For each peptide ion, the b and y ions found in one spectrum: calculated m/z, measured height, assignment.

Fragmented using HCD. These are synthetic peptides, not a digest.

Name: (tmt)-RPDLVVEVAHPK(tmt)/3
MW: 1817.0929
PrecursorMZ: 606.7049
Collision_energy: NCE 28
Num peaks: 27
237.1679 20 y2++
299.6791 60 b3++
305.6974 180 y3++
341.2159 50 y4++
356.2212 10 b4++
376.2757 60 y1
386.2713 40 b1
390.7501 70 y5++
405.7554 20 b5++
455.2896 60 b6++
473.3285 999 y2
504.8056 10 y7++
519.8109 180 b7++
569.3451 260 b8++
598.3510 50 b3
604.8636 609 b9++
610.3874 160 y3
610.8818 50 y9++
673.3931 430 b10++
681.4245 80 y4
716.9217 30 y11++
780.4929 20 y5
810.5035 10 b5
909.5355 30 y6
1038.6145 50 b7
1137.6830 30 b8
1208.7201 160 b9

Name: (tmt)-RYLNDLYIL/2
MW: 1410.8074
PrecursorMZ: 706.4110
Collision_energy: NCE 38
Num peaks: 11
132.1019 20 y1
245.1860 50 y2
386.2713 20 b1
388.7345 20 b4++
446.2479 999 b5++
502.7899 270 b6++
584.3217 190 b7++
640.8636 20 b8++
891.4886 130 b5
1004.5726 70 b6
1167.6360 50 b7

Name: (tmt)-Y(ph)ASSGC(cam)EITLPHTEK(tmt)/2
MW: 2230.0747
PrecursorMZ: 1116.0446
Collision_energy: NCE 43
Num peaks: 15
376.2757 639 y1
473.1999 689 b1
505.3183 350 y2
544.2370 300 b2
606.3660 679 y3
631.2690 190 b3
718.3010 120 b4
743.4249 300 y4
775.3225 150 b5
840.4777 999 y5
935.3531 170 b6
953.5618 50 y6
1054.6094 60 y7
1064.3958 380 b7
1177.4799 90 b8

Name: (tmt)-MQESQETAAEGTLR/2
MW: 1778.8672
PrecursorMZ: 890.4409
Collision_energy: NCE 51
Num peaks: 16
175.1190 999 y1
288.2030 140 y2
361.2107 859 b1
389.2507 40 y3
446.2722 260 y4
489.2693 629 b2
575.3148 30 y5
618.3119 589 b3
646.3519 30 y6
705.3439 320 b4
717.3890 40 y7
818.4366 40 y8
833.4025 230 b5
962.4451 130 b6
1063.4928 50 b7
1134.5299 20 b8

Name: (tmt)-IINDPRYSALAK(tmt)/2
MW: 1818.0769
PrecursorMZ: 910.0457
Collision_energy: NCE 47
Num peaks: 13
343.2543 999 b1
376.2757 589 y1
447.3128 480 y2
456.3383 310 b2
519.3189 20 y7++
560.3969 210 y3
567.8453 290 y8++
570.3813 230 b3
631.4340 170 y4
685.4082 599 b4
718.4661 170 y5
881.5294 120 y6
1134.6832 170 y8

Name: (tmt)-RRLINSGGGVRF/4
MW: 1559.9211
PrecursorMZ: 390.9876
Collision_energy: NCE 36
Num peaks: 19
166.0863 240 y1
181.4623 360 b2+++
219.1570 120 b3+++
271.6898 310 b2++
294.8660 250 b5+++
322.1874 749 y2
328.2319 350 b3++
342.8839 170 b7+++
384.7739 300 b4++
421.2558 360 y3
441.7954 819 b5++
478.2773 869 y4
485.3114 190 b6++
513.8221 110 b7++
535.2987 999 y5
542.3329 130 b8++
570.8436 190 b9++
592.3202 809 y6
679.3522 170 y7

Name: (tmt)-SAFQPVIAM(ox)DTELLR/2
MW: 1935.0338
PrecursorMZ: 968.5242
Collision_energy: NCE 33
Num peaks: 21
175.1190 280 y1
288.2030 40 y2
317.2022 270 b1
388.2393 400 b2
401.2871 150 y3
530.3297 60 y4
535.3077 490 b3
631.3774 549 y5
637.3447 10 y11++
663.3663 999 b4
746.4043 50 y6
760.4191 40 b5
859.4875 200 b6
964.4768 40 y8
972.5716 170 b7
1043.6086 80 b8
1077.5609 30 y9
1273.6820 120 y11
1305.6710 30 b10
1401.7406 20 y12
1548.8091 10 y13

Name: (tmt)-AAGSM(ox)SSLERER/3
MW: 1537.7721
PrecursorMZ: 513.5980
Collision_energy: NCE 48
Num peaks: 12
175.1190 999 y1
230.6350 200 y3++
301.2073 450 b1
304.1616 280 y2
351.6983 160 y5++
372.2444 410 b2
395.2143 420 y6++
429.2659 579 b3
438.7303 110 y7++
460.2627 100 y3
516.2979 749 b4
876.4534 70 y7

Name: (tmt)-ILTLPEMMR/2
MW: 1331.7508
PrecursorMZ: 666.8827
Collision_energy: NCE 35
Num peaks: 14
175.1190 689 y1
306.1594 70 y2
343.2543 999 b1
437.1999 460 y3
456.3383 390 b2
557.3860 430 b3
663.2953 340 y5
670.4701 749 b4
776.3793 150 y6
877.4270 280 y7
896.5654 400 b6
990.5111 529 y8
1027.6060 130 b7
1158.6464 70 b8

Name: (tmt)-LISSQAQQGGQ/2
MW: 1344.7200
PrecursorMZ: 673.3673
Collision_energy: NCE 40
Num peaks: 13
147.0764 789 y1
204.0979 310 y2
261.1194 130 y3
343.2543 999 b1
389.1779 50 y4
456.3383 829 b2
543.3704 669 b3
630.4024 500 b4
758.4610 879 b5
829.4981 480 b6
957.5566 180 b7
1085.6152 20 b8
1142.6367 10 b9